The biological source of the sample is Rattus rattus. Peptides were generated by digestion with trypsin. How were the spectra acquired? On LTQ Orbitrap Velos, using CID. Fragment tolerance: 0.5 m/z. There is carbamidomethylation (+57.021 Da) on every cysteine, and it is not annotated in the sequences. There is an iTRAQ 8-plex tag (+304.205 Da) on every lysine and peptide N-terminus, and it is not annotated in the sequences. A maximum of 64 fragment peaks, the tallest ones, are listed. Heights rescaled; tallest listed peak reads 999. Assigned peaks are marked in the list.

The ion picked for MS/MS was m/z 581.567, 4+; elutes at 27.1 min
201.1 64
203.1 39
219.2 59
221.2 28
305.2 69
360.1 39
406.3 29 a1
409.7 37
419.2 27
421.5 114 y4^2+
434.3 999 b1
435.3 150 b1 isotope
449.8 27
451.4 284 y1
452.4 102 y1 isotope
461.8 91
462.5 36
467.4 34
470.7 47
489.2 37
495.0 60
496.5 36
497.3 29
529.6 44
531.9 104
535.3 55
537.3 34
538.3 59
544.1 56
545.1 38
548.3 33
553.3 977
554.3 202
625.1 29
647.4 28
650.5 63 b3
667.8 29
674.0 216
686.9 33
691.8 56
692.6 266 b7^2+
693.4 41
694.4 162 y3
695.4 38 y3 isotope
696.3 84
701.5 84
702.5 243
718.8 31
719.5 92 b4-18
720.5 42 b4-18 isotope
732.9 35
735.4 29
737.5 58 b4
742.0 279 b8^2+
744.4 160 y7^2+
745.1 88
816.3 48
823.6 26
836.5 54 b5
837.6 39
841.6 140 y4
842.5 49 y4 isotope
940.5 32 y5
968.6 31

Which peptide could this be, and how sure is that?
ESESVDKVM[Oxidation]DQK (confidence 99%)

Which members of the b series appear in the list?
b1, b3, b4, b5, b7 and b8.

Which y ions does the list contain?
y1, y3, y4, y5 and y7.